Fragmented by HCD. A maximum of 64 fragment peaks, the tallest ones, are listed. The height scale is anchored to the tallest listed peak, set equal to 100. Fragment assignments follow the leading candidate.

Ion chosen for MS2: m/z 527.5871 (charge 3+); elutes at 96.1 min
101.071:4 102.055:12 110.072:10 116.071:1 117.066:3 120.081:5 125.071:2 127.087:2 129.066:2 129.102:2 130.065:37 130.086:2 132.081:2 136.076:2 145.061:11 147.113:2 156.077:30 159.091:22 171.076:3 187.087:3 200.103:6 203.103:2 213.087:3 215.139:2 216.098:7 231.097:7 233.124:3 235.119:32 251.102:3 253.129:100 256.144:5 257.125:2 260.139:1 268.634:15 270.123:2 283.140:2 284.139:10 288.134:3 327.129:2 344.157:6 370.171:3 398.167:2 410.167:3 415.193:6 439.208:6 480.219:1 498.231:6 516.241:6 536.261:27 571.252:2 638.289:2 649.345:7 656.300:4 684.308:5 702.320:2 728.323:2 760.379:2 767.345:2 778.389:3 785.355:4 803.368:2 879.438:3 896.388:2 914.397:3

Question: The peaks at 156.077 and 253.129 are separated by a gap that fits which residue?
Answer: It works out to 97.052, which fits proline (P) (residue mass 97.053).

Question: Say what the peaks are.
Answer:
m/z 156.077: y(1)
m/z 253.129: y(2)
m/z 439.208: y(3)
m/z 536.261: y(4)
m/z 268.634: y(4)(2+)
m/z 649.345: y(5)
m/z 778.389: y(6)
m/z 879.438: y(7)
m/z 145.061: b(2)
m/z 216.098: b(3)
m/z 344.157: b(4)
m/z 415.193: b(5)
m/z 516.241: b(6)
m/z 702.320: b(7)
m/z 803.368: b(8)
m/z 235.119: y(2)-H2O
m/z 760.379: y(6)-H2O
m/z 327.129: b(4)-NH3
m/z 398.167: b(5)-NH3
m/z 498.231: b(6)-H2O
m/z 684.308: b(7)-H2O
m/z 785.355: b(8)-H2O
m/z 914.397: b(9)-H2O
m/z 117.066: a(2)
m/z 129.066: int(GA)
m/z 200.103: int(AQ)
m/z 203.103: int(TE-CO)
m/z 213.087: int(TE-H2O)
m/z 231.097: int(TE)
m/z 256.144: int(PW-CO)
m/z 257.125: int(GAQ)
m/z 260.139: int(TW-CO)
m/z 270.123: int(TW-H2O)
m/z 284.139: int(PW)
m/z 288.134: int(TW)
m/z 101.071: imm. Q
m/z 102.055: imm. E
m/z 110.072: imm. H
m/z 159.091: imm. W

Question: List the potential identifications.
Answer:
1. SGAQATWTELPWPH [0.99]

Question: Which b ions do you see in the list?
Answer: b2, b3, b4, b5, b6, b7 and b8.